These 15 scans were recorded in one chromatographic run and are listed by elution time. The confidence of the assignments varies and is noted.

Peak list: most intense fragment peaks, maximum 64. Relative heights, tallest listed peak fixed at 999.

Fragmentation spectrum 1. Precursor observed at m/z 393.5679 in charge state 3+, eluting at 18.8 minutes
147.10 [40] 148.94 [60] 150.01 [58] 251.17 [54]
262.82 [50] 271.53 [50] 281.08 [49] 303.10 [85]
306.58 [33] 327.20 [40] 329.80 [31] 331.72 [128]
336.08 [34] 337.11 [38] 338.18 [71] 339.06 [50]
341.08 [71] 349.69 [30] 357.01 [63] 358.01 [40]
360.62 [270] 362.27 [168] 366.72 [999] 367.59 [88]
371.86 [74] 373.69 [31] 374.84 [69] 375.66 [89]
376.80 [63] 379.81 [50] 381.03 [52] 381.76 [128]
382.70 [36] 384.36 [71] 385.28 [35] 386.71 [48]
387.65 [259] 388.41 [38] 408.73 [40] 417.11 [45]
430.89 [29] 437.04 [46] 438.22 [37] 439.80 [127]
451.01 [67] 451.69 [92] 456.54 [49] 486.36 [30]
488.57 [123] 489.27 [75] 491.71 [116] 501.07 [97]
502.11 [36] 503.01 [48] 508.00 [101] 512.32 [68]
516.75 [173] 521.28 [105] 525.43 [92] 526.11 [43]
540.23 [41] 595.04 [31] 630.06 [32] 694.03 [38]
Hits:
  HEVAASVKPLK, very low, 30%
  HEVAASVKPIK, very low, 10%
The sequence fits with Ile and with Leu.
Assignments for the first candidate: y1+ = 147.10, precursor-H2O+++ = 387.65, b10-H2O++ or b5+ = 508.00, b10++ = 516.75, y10++ = 521.28

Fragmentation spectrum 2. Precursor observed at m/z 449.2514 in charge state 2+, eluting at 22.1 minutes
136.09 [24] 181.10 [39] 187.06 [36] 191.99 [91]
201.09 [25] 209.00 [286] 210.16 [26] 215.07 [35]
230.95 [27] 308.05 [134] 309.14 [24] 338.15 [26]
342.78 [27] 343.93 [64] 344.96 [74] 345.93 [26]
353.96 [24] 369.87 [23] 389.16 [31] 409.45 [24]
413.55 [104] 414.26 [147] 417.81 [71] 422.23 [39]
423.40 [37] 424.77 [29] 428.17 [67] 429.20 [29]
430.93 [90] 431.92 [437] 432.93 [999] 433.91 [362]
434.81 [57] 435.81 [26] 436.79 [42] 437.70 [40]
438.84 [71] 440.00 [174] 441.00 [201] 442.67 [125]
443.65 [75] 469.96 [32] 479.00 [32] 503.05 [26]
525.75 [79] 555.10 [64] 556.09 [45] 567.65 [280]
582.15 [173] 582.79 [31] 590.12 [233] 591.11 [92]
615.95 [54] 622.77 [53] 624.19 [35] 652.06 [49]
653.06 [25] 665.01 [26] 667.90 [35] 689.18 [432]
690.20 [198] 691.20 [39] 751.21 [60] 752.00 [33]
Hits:
  AHVSAWVK, fairly high, 90%
Bonds covered: 7 of 7
Order taken from the database: none
Assignments: b2+ = 209.00, b3+ = 308.05, y7++ = 413.55, y3+ = 431.92, precursor-H2O++ = 440.00, y4+ = 503.05, y5+ = 590.12, y5+ isotope = 591.11, b6+ = 652.06, b6+ isotope = 653.06, y6+ = 689.18, y6+ isotope = 690.20, b7+ = 751.21

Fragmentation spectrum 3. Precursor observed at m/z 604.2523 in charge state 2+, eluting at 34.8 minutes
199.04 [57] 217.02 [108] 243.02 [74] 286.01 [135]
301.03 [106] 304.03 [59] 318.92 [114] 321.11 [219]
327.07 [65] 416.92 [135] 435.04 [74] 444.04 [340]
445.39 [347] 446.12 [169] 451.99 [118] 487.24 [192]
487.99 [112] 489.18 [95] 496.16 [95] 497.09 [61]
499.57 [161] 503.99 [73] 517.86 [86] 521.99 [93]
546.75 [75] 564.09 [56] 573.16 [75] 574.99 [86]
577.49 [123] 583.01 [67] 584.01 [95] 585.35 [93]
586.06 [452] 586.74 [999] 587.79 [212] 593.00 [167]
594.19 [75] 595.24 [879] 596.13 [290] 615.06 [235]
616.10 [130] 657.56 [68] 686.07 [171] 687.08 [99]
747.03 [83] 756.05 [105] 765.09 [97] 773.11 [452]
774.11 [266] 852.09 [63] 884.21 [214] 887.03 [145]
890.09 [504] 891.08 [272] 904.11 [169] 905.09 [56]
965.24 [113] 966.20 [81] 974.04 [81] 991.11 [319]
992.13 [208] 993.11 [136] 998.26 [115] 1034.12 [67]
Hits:
  DTSMSAYMSSK, high, 99%
Bonds covered: 9 of 10
Order taken from the database: S10-K11
Assignments: b4-H2O+ = 416.92, y4+ = 451.99, y9++ = 496.16, b5-H2O+ = 503.99, b5+ = 521.99, y10++ = 546.75, b6-H2O+ = 574.99, b6+ = 593.00, b6+ isotope = 594.19, precursor-H2O++ = 595.24, y5+ = 615.06, y6+ = 686.07, y6+ isotope = 687.08, b7+ = 756.05, y7+ = 773.11, y7+ isotope = 774.11, b8+ = 887.03, y8+ = 904.11, y8+ isotope = 905.09, b9+ = 974.04, y9+ = 991.11, y9+ isotope = 992.13

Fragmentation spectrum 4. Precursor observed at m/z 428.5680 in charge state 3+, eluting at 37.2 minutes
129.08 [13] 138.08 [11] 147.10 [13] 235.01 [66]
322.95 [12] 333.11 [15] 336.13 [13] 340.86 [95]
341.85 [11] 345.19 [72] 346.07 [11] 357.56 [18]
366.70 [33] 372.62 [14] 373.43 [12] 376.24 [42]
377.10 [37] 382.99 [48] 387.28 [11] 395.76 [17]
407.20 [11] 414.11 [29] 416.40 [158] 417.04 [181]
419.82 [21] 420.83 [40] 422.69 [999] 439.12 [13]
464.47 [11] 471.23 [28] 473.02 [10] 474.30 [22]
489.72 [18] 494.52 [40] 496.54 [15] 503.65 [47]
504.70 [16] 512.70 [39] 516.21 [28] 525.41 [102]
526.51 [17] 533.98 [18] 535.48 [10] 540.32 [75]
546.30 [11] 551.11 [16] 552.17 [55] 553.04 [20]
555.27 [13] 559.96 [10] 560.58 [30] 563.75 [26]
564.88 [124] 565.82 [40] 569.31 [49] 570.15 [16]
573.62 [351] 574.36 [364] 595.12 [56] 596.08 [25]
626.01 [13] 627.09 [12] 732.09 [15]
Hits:
  HPGFIHTSFLK, high, 98%
Bonds covered: 6 of 10
Order taken from the database: G3-I5, T7-F9
Assignments: b2+ = 235.01, b6++ = 345.19, y6++ = 366.70, precursor-H2O+++ = 422.69, b9++ = 512.70, y9++ = 525.41, b5+ = 552.17, b5+ isotope = 553.04, y10-H2O++ = 564.88, b10++ = 569.31, y10++ = 573.62, y5+ = 595.12, y5+ isotope = 596.08

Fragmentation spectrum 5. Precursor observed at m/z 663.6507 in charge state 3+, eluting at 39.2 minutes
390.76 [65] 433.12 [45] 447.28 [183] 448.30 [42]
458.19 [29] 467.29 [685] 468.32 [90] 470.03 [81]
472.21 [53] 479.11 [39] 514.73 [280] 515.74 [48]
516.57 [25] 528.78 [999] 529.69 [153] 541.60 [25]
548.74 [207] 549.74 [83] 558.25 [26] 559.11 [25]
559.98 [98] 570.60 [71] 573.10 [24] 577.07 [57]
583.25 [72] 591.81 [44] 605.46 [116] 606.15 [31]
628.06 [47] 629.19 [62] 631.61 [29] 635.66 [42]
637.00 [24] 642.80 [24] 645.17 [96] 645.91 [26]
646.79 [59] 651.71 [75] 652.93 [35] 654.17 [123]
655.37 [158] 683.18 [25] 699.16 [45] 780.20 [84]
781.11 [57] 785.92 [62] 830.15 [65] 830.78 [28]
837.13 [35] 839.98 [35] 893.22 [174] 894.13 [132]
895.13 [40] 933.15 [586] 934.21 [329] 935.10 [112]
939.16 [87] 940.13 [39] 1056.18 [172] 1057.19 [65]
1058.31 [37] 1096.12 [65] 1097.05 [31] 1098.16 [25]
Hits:
  AHQIC[+57.0215]AVLYPGDTTEEGK, fairly high, 90%
Bonds covered: 4 of 17
Order taken from the database: A1-V7, G11-K18
Assignments: b8++ = 447.28, y9++ = 467.29, b9++ = 528.78, y10++ = 548.74, b10++ = 577.07, y11++ or b11++ = 605.46, b12-H2O++ = 654.17, b7+ = 780.20, b8+ or b16++ = 893.22, y9+ = 933.15, y9+ isotope = 934.21, b9+ = 1056.18, b9+ isotope = 1057.19

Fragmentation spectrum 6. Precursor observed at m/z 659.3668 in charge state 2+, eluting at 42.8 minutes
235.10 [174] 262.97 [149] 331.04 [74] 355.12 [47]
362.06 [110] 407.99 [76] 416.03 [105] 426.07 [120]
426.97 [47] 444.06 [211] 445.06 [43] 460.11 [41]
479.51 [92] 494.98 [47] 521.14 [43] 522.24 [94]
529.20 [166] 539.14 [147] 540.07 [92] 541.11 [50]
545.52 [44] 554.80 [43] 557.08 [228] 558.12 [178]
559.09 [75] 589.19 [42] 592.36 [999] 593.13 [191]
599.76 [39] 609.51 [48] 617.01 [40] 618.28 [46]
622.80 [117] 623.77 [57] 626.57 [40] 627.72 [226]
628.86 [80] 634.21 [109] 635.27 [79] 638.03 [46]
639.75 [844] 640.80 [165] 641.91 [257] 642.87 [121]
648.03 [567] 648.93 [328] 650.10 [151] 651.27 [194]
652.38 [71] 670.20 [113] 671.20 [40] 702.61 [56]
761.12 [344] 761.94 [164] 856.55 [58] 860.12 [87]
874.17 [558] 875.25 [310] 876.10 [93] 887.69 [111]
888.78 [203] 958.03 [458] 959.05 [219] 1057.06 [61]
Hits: unknown

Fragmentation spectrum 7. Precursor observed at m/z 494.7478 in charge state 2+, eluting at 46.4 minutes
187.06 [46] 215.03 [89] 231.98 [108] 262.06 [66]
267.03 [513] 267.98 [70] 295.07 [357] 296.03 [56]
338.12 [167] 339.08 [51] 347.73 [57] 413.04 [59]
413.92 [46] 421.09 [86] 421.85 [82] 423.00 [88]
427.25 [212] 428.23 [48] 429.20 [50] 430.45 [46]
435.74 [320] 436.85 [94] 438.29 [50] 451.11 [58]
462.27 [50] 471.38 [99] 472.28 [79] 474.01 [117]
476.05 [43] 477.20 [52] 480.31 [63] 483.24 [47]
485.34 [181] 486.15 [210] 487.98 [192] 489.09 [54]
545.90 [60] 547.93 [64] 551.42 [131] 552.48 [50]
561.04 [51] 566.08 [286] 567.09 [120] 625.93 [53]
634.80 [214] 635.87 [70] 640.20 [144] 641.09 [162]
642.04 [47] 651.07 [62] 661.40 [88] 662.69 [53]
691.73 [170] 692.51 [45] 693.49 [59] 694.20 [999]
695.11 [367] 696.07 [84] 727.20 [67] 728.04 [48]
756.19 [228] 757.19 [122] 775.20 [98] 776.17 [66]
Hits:
  FFQDIYR, low, 60%
Assignments: a2+ = 267.03, b2+ = 295.07, y2+ = 338.12, y6++ = 421.09, b3+ = 423.00, y3+ = 451.11, y4+ = 566.08, y4+ isotope = 567.09, y5+ = 694.20, y5+ isotope = 695.11

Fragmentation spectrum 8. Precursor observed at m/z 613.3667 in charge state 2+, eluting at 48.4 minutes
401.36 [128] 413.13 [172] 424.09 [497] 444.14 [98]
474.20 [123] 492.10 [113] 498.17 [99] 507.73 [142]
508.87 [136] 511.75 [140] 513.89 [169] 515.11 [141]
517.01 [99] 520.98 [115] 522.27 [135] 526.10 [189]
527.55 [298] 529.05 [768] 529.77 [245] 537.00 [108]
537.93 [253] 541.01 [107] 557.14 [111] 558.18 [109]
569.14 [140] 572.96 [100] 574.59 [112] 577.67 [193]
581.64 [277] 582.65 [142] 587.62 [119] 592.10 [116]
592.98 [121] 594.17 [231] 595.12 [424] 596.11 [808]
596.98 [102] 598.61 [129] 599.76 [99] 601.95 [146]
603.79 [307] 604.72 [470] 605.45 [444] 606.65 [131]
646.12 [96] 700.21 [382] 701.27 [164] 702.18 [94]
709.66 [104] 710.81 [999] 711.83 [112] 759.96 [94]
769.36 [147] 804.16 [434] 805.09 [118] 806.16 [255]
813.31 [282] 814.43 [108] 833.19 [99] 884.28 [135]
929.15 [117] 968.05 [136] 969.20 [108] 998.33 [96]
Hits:
  INNAIGQALLAK, low, 45%
  LNGQITPNLKK, very low, 10%
Different peptides fit this precursor.
Assignments for the first candidate: b4+ = 413.13, y4+ = 444.14, a5+ or y5-NH3+ = 498.17, b5+ = 526.10, y7+ = 700.21, y7+ isotope = 701.27, y8+ = 813.31, y8+ isotope = 814.43, y9+ = 884.28, y10+ = 998.33

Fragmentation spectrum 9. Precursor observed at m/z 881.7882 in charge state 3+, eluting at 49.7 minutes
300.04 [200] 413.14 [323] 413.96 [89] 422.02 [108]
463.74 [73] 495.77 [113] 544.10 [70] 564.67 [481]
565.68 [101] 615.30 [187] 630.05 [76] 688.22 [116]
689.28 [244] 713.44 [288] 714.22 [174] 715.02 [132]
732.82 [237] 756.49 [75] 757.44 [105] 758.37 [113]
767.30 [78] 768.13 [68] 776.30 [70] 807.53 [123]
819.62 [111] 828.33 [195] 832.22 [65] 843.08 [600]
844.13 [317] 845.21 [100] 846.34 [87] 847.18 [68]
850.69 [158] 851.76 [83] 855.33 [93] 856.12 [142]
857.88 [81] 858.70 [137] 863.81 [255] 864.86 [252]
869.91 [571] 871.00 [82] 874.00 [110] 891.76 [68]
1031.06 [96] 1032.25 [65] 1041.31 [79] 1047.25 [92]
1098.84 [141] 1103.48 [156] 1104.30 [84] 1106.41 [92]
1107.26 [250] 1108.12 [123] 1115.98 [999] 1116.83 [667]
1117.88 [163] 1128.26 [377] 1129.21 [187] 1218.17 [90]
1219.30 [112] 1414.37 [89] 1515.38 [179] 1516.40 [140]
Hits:
  SVLIPSTGSTSTSPVTPSTPTTPNSAR, fairly high, 90%
Bonds covered: 11 of 26
Order taken from the database: S1-L3, P5-S11, P14-V15, S18-T19, P20-T22, N24-R27
Assignments: b3+ = 300.04, b4+ = 413.14, b4+ isotope = 413.96, y5+ = 544.10, y11++ = 564.67, y12++ = 615.30, y14++ = 713.44, y15++ = 756.49, b16++ = 758.37, y16++ = 807.53, y8+ = 843.08, y8+ isotope = 844.13, y17++ or b18++ = 850.69, b19-H2O++ = 891.76, y10+ = 1031.06, y10+ isotope = 1032.25, b22-H2O++ = 1041.31, b23++ = 1098.84, y23++ = 1115.98, y11+ = 1128.26, y11+ isotope = 1129.21, b13+ = 1218.17, b15+ = 1414.37, b16+ = 1515.38, b16+ isotope = 1516.40

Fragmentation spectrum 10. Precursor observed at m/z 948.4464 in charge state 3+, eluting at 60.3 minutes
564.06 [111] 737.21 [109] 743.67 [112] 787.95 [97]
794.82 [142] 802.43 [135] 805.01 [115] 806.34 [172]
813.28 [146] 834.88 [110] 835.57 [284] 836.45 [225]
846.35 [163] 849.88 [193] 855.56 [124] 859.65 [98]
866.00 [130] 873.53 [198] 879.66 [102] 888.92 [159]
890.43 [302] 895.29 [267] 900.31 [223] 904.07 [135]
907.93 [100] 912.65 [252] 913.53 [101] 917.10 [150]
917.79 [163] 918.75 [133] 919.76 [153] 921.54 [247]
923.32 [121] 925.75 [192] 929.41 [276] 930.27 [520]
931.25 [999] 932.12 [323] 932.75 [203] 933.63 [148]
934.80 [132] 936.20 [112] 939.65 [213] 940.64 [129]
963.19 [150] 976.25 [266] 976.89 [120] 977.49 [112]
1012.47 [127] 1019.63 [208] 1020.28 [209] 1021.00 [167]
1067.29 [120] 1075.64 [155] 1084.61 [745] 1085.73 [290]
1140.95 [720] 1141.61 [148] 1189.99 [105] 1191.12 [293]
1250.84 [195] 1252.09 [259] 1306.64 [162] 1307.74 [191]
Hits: not identified

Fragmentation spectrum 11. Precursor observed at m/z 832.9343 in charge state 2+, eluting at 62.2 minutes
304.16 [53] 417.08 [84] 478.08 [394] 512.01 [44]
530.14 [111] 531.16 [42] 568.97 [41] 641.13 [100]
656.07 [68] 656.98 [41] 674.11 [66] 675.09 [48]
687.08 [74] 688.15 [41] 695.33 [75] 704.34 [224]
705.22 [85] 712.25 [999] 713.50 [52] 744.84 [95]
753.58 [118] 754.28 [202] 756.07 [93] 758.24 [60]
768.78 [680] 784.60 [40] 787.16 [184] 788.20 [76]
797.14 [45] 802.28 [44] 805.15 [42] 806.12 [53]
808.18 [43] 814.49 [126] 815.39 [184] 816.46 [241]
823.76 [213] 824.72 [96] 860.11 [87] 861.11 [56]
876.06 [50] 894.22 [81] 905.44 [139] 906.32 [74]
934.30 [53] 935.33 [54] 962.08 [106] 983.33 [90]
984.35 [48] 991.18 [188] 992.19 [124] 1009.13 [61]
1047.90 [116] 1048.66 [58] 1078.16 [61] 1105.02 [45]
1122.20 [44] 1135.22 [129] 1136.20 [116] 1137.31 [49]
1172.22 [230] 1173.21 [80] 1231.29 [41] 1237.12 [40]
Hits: none found

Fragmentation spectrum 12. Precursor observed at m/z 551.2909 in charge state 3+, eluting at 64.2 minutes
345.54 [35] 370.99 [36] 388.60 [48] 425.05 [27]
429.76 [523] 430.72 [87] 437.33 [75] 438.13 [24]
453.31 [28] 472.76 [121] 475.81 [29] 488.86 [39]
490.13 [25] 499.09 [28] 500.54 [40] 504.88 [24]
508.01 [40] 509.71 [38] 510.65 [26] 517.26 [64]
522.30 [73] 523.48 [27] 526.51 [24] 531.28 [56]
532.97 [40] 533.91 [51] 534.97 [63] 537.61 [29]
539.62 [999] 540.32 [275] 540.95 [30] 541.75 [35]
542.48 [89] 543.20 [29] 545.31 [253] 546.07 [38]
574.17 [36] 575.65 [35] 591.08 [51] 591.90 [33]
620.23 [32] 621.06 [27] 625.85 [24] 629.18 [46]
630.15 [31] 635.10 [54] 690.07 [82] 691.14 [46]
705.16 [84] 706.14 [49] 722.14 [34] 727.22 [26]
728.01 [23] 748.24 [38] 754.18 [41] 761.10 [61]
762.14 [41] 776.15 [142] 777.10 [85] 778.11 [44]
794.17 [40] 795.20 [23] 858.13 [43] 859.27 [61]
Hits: unidentified

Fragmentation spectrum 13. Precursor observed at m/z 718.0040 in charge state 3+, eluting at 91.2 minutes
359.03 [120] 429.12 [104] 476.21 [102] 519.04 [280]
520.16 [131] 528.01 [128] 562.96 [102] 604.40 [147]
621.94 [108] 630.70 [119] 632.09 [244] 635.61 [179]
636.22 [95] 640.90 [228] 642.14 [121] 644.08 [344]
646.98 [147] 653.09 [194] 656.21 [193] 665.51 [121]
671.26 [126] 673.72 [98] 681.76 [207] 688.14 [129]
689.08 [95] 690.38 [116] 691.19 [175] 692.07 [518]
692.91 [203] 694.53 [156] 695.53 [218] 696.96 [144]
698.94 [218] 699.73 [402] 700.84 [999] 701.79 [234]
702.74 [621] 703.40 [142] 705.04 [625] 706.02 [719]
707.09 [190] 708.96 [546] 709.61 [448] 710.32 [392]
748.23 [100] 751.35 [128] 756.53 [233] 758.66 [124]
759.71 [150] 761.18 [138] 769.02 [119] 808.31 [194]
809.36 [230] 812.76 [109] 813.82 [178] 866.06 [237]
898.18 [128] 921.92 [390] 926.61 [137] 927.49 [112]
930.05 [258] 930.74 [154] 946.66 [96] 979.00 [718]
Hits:
  DALEVLQMGEEAFSLC[+57.0215]DPK, medium, 65%
Assignments: y3+ = 359.03, b4+ = 429.12, y4+ = 519.04, y4+ isotope = 520.16, b5+ = 528.01, y5+ = 632.09, b12++ = 644.08, y12++ = 692.07, y14++ = 812.76, y7+ = 866.06, y16++ = 926.61

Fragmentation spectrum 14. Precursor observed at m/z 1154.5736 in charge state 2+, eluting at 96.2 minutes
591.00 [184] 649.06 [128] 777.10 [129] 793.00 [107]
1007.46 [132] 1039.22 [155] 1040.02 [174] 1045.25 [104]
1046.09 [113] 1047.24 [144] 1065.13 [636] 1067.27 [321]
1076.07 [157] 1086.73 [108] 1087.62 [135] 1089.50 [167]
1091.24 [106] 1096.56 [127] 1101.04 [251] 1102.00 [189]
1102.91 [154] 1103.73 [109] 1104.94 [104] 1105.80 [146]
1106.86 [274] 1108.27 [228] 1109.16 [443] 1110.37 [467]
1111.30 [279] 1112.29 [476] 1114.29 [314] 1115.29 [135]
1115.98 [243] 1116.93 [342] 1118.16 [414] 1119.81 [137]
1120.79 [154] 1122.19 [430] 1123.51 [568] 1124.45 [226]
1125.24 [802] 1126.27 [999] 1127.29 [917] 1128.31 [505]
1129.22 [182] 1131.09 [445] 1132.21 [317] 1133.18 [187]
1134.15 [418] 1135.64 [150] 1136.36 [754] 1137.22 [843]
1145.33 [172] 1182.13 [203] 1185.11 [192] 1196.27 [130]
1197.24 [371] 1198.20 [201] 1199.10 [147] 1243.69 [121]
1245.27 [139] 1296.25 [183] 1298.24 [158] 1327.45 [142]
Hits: not identified

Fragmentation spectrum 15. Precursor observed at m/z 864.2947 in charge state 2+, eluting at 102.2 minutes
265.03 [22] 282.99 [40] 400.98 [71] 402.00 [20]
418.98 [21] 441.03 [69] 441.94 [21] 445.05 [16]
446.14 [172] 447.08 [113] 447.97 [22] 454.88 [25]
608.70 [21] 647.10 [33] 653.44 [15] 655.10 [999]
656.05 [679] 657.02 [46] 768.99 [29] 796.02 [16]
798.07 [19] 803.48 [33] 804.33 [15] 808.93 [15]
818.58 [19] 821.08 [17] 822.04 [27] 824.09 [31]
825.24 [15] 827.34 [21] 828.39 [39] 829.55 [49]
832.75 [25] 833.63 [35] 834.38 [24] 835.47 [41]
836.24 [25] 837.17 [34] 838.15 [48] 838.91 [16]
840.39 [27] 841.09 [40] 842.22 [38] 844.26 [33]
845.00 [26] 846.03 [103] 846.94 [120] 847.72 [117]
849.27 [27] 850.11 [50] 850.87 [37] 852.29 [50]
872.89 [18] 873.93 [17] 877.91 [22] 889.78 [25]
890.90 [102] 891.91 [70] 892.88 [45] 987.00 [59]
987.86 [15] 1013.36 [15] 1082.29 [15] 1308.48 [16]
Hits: no reliable match

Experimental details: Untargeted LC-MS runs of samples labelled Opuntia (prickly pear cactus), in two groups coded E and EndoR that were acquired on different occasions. The digestion used trypsin. The fragments were produced by CID. Fragment tolerance: 0.5 m/z.